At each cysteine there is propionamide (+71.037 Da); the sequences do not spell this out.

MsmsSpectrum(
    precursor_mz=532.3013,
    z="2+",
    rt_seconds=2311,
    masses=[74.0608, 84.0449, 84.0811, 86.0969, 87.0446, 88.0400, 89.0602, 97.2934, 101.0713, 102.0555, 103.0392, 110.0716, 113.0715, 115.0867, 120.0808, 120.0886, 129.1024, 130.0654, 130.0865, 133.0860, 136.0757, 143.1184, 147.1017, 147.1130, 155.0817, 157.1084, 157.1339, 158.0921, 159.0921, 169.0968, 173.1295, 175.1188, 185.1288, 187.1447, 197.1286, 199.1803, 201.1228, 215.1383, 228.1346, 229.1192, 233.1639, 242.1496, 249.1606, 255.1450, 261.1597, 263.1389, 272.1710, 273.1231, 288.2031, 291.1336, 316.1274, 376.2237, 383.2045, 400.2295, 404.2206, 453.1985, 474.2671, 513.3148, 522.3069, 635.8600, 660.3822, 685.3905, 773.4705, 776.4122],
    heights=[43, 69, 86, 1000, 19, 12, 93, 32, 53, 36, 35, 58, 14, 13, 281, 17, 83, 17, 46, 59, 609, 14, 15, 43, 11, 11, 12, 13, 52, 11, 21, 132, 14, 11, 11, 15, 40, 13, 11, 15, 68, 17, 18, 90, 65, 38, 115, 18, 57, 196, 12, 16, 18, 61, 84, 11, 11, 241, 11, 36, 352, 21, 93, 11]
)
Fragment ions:
84.0449 → immonium Q-NH3
86.0969 → immonium L/I
101.0713 → immonium Q
120.0808 → immonium F
136.0757 → immonium Y
157.1084 → y1-H2O
158.0921 → y1-NH3
175.1188 → y1
233.1639 → int. LF-CO
242.1496 → int. LQ
255.1450 → y2-NH3
261.1597 → int. LF
263.1389 → a2
272.1710 → y2
273.1231 → b2-H2O
291.1336 → b2
376.2237 → a3
383.2045 → y3-NH3
400.2295 → y3
404.2206 → b3
513.3148 → y4
660.3822 → y5
773.4705 → y6
Best match: (+27.99)-VYLFLQPR (confidence 85%) or other (confidence 15%)
Modifications: formylation on the N-terminus; Formula: C52H78N12O12; Mass error: +1.7 ppm; Bond coverage: 6 of 7; Protein match: Integrin alpha-IIb (ITGA2B, P08514); Protein positions: 359-366; Protein's organism: Homo sapiens

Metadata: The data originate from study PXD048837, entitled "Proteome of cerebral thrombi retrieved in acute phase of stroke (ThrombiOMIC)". Biological source: Homo sapiens. Thrombi homogenized in urea/thiourea/DDM/DTT lysis buffer, 100 µg protein short-run on urea PAGE, gel cut at 40 kDa, in-gel trypsin digestion; nanoLC (EASY-Spray C18, 120 min gradient) on Q Exactive Plus, label-free DDA. Sample details: material: cerebral thrombus; clinical group: acute ischemic stroke with large vessel occlusion; treatment: mechanical thrombectomy; extract: gel portion 130-40 kDa, in-gel tryptic digest. The digestion used trypsin. MS/MS fragmentation: HCD.